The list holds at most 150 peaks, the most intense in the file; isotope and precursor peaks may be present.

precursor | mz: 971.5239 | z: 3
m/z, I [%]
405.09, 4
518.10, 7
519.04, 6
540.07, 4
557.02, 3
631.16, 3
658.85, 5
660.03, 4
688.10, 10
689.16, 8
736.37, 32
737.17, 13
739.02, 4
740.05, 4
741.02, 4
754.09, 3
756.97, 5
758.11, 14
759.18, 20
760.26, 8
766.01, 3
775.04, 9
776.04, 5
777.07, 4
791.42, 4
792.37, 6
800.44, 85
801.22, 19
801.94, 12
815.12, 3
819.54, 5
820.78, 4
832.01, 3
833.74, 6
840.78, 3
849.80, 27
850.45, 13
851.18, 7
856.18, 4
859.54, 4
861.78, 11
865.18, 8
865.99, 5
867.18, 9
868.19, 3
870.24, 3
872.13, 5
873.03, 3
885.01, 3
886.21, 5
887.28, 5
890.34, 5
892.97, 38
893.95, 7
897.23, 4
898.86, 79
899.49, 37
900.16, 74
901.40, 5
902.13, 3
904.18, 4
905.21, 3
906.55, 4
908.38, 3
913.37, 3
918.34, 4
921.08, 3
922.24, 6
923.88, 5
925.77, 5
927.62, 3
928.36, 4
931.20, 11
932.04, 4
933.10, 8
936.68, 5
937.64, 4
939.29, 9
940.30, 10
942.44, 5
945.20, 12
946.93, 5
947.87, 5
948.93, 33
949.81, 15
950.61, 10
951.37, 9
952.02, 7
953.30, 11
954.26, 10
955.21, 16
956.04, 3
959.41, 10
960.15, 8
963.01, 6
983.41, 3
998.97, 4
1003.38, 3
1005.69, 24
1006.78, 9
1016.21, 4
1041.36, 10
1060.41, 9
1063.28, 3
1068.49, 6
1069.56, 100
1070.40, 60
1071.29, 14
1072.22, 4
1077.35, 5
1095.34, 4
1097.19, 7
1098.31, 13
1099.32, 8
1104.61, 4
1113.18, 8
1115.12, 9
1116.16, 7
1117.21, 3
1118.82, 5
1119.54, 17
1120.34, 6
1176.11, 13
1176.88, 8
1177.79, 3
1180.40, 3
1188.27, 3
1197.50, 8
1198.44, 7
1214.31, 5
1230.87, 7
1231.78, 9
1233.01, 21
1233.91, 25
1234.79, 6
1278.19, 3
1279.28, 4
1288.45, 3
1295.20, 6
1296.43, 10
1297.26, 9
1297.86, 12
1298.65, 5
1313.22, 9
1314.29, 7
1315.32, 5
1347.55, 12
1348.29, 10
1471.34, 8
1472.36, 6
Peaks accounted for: y9 = 959.41 | y10 +T = 1060.41 | y14^2+ = 736.37 | y15^2+ +K = 800.44 | y16^2+ +V = 850.45 | y17^2+ +V = 899.49 | y18^2+ +V = 948.93 | y19^2+ +L = 1005.69 | y20^2+ +A = 1041.36 | y21^2+ +G = 1069.56 | y22^2+ +V = 1119.54 | y23^2+ +N = 1176.11 | y26^3+ +TQN = 898.86 | b22^2+ = 1113.18 | b12-NH3 = 1197.50 | y13^2+ or y6 = 688.10 | b12-NH3 isotope = 1198.44
Best match: SMTQNNVGALVVVKPGEQTSIAGIITER
Match confidence: high
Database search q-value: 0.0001

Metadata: Proteolysis was carried out with trypsin. Frag. method: CID. MS2 resolution: low (0.5 m/z tolerance).